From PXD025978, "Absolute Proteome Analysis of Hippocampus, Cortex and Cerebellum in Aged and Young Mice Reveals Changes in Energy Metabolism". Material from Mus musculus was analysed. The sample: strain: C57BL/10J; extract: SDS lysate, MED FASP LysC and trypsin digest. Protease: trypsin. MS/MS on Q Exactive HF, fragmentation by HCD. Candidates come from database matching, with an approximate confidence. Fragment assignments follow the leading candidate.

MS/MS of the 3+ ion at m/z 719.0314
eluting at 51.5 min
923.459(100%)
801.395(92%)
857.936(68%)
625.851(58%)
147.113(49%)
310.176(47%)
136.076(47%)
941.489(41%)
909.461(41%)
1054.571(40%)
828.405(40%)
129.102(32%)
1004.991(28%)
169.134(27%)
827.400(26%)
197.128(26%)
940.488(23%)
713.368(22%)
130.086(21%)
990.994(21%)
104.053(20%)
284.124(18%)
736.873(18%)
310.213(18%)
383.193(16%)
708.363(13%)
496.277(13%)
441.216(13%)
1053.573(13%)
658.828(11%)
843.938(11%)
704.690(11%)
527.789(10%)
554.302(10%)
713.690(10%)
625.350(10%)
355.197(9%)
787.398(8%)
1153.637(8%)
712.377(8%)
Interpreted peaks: y1 +K at 147.113 | y2 +Y at 310.176 | y3 +M at 441.216 | y4 +L at 554.302 | b12^2 at 658.828 | b13^2 +V at 708.363 | b14^2 +G at 736.873 | b15^2 +E at 801.395 | b16^2 +L at 857.936 | b17^2 +M at 923.459 | b18^2 +Y at 1004.991 | y1-18 at 129.102 | y1-17 at 130.086 | imm. M at 104.053 | imm. Y at 136.076
Matches:
1. TRMQNQRGTGSVVGELMYK | fairly high
Share of listed intensity explained: 52%
Cleavages seen: 7 of 18
Protein's organism: Mus musculus
Stretches of unproven order: T1-V12